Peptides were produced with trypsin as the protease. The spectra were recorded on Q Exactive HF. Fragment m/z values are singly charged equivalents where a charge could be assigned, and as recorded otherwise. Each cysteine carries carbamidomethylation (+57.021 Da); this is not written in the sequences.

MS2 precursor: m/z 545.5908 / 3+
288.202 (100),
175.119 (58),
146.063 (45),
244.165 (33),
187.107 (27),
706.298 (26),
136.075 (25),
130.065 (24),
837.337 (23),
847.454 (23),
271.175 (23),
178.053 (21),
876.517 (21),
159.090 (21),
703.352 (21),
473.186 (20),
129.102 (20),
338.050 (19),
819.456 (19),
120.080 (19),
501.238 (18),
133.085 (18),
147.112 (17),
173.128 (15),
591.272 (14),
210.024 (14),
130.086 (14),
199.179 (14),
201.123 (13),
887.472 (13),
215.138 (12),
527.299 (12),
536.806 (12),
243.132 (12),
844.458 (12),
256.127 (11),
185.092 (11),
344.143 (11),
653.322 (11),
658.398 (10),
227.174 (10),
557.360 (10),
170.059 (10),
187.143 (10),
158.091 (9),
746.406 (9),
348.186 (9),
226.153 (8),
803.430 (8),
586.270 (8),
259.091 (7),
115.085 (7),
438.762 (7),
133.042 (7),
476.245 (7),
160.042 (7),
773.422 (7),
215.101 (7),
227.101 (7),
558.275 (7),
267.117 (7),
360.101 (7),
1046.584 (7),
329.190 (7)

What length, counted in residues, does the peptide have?
14 amino acid residues.

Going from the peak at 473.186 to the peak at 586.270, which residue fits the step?
Subtraction gives 113.084, which matches the residue mass of leucine or isoleucine (L/I) (113.084).

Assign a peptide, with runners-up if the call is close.
LEDDILVMDDQNSK, probability 0.99

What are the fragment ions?
y1-H2O at 129.102, y1-NH3 at 130.086, y1 at 147.112, a2 at 215.138, b2 at 243.132, y3 at 348.186, b4 at 473.186, y4 at 476.245, a5 at 558.275, b5 at 586.270, y5 at 591.272, y6 at 706.298, y7 at 837.337

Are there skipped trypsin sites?
None present.

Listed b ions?
b2, b4 and b5.

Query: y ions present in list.
y1, y3, y4, y5, y6 and y7.

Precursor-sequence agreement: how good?
The computed m/z is 545.5908; the error is therefore 0.0 ppm.